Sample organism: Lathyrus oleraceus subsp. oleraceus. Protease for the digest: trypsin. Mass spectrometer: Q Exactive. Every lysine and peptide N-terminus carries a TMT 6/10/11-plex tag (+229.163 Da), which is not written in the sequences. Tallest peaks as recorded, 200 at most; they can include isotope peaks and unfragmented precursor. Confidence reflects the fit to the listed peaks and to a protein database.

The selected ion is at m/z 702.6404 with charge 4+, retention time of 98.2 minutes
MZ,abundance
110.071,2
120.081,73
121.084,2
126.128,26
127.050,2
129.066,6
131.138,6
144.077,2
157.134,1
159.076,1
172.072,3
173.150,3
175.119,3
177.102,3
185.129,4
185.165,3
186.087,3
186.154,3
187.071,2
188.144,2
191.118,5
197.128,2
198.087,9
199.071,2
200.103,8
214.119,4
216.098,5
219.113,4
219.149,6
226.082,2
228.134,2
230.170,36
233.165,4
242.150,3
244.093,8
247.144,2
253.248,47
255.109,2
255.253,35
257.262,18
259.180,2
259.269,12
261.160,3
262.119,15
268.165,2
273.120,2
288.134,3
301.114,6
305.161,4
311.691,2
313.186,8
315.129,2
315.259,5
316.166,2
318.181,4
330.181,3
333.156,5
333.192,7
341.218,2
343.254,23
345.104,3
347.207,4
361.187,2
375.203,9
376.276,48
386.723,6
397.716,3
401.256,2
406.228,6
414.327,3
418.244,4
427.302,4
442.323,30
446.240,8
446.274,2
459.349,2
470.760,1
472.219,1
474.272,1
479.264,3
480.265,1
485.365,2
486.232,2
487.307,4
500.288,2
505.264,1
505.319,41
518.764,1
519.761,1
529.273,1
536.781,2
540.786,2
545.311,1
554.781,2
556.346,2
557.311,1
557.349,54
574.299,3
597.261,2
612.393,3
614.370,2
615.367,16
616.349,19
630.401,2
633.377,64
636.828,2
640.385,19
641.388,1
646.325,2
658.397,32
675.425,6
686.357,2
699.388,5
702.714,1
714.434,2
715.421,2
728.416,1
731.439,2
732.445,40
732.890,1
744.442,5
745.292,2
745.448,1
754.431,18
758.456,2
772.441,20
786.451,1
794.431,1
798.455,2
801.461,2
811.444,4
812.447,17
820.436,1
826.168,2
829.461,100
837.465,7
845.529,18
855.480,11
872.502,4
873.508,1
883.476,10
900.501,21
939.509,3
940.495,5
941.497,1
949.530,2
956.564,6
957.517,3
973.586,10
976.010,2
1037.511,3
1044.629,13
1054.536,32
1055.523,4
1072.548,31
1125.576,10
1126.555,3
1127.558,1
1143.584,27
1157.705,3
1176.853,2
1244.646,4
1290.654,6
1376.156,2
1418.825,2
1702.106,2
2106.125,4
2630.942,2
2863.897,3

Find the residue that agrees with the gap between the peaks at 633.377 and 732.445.
Peak-to-peak difference 99.068; matches valine (V), residue mass 99.068.

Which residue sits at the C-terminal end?
Lysine (K)

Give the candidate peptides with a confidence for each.
LVDTNGAGDAFVGGFLAQLVQEK (confidence 99%)

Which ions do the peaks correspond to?
376.28 y1+
505.32 y2+
633.38 y3+
732.45 y4+
845.53 y5+
973.59 y6+
1044.63 y7+
1157.71 y8+
1418.83 y11+
343.25 b1+
442.32 b2+
557.35 b3+
658.40 b4+
772.44 b5+
829.46 b6+
900.50 b7+
957.52 b8+
1072.55 b9+
1143.58 b10+
1290.65 b11+
487.31 y2-H2O+
615.37 y3-H2O+
616.35 y3-NH3+
714.43 y4-H2O+
715.42 y4-NH3+
956.56 y6-NH3+
640.39 b4-H2O+
754.43 b5-H2O+
811.44 b6-H2O+
883.48 b7-NH3+
939.51 b8-H2O+
940.50 b8-NH3+
1054.54 b9-H2O+
1055.52 b9-NH3+
1125.58 b10-H2O+
1126.56 b10-NH3+
315.26 a1+
414.33 a2+
630.40 a4+
744.44 a5+
801.46 a6+
872.50 a7+
129.07 internal GA
144.08 internal NG-CO
157.13 internal LA-CO
159.08 internal DA-CO
172.07 internal NG
185.13 internal LA
186.09 internal GAG
187.07 internal DA
191.12 internal AF-CO
198.09 internal TN-H2O
200.10 internal AQ
214.12 internal VGG
216.10 internal TN
219.11 internal AF
219.15 internal FV-CO
228.13 internal VQ
233.17 internal FL-CO
242.15 internal QL
244.09 internal AGD
247.14 internal FV
255.11 internal TNG-H2O
261.16 internal FL
262.12 internal GGF
273.12 internal TNG
301.11 internal GAGD
313.19 internal LAQ
315.13 internal AGDA
318.18 internal AFV
341.22 internal QLV
361.19 internal FVGG
375.20 internal AFVG
120.08 imm. F
230.17 whole tag
126.13 reporter ion
131.14 reporter ion
121.08 imm. F isotope
641.39 b4-H2O+ isotope
745.45 a5+ isotope
873.51 a7+ isotope
941.50 b8-NH3+ isotope
1127.56 b10-NH3+ isotope

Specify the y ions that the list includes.
y1, y2, y3, y4, y5, y6, y7, y8 and y11.

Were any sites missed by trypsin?
The peptide contains none.

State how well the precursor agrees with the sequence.
Taking 702.6390 as the calculated m/z, the error equals +1.9 ppm.

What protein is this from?
Adenosine kinase (KIW84_061963, A0A9D5A7P3, Pisum sativum), residues 288 to 310.